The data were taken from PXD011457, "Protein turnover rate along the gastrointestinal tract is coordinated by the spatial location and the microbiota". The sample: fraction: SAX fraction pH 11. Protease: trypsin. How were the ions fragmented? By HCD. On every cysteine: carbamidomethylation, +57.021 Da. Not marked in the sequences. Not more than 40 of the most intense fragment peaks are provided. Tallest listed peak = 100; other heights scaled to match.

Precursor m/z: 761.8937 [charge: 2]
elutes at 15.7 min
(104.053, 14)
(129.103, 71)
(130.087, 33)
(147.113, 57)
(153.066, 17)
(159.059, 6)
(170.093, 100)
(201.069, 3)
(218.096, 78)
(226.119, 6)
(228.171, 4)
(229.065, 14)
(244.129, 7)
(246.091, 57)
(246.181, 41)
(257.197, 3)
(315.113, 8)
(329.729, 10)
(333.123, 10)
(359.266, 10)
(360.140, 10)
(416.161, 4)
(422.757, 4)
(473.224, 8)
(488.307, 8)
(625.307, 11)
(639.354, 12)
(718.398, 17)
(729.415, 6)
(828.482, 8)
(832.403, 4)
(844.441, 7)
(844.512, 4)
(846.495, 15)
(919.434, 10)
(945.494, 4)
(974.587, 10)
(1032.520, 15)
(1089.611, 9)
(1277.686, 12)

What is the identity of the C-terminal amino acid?
Lysine [K].

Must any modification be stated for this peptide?
Modifications to report: none.

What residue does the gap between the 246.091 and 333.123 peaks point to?
The residue mass of serine (S) is 87.032, which matches the gap of 87.032.

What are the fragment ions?
immonium M = 104.053, y1-18 = 129.103, y1-17 = 130.087, y1 = 147.113, a2 = 218.096, y2-18 = 228.171, b2-17 = 229.065, internal DK = 244.129, b2 = 246.091, y2 = 246.181, internal KK = 257.197, b3-18 = 315.113, b3 = 333.123, y3 = 359.266, internal TEE = 360.140, b4-18 = 416.161, internal TEEI = 473.224, y4 = 488.307, y11^2+ = 639.354, y6 = 718.398, y7-18 = 828.482, y7 = 846.495, y8 = 974.587, y9 = 1089.611, y11 = 1277.686

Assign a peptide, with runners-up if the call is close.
{"NMSTDKKTEEIVK": "confident"}

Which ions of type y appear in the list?
y1, y2, y3, y4, y6, y7, y8, y9 and y11.

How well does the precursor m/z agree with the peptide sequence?
The calculated m/z equals 761.8927; accordingly, the error equals +1.3 ppm.